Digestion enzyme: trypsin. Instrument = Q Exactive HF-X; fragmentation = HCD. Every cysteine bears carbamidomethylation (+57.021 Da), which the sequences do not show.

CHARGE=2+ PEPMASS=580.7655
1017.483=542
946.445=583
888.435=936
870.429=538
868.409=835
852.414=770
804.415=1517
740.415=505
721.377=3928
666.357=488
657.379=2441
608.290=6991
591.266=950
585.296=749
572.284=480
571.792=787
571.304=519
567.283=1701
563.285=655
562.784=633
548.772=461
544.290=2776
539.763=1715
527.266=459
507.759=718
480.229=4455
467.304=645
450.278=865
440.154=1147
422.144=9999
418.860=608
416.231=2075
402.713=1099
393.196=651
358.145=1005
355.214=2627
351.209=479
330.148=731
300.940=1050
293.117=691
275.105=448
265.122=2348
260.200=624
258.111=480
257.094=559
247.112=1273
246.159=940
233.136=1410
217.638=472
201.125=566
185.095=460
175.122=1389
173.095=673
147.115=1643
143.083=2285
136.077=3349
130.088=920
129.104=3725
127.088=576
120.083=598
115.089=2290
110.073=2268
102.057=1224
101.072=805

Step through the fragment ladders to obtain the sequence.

Precursor m/z = 580.7655, charge = 2+, neutral mass = 1159.516 Da.

Here is the y series, read from the C-terminus and starting from water plus a proton (19.018):
y1 175.122: +156.104 = R
y2 246.159: +71.037 = A
y3 393.196: +147.037 = M(+15.99)
y4 480.229: +87.033 = S
y5 608.290: +128.061 = Q
y6 721.377: +113.087 = L/I
y7 868.409: +147.032 = M(+15.99)
From the end of the y ladder to the whole peptide (MH+): 292.11 = a gap that could be E + Y

b series (read from the N-terminus; start 1.007, a proton):
b2 293.117: +292.110 = a gap that could be E + Y
b3 440.154: +147.037 = M(+15.99)

Partial sequence: [292.110]M(ox)LQSM(ox)AR. I and L are not distinguished.

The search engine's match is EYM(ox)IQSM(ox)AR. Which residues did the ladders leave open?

EY accounts for the 292.110 gap (calc. 292.106).
Its calculated mass is 1159.500 Da, and the precursor gives 1159.516.

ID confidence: 99%
Explained peaks:
- 101.072: imm Q
- 102.057: a1
- 136.077: imm Y
- 175.122: y1
- 246.159: y2
- 265.122: a2
- 275.105: b2-H2O
- 293.117: b2
- 393.196: y3
- 416.231: y4-CH4SO
- 422.144: b3-H2O
- 440.154: b3
- 480.229: y4
- 544.290: y5-CH4SO
- 591.266: y5-NH3
- 608.290: y5
- 657.379: y6-CH4SO
- 721.377: y6
- 804.415: y7-CH4SO
- 868.409: y7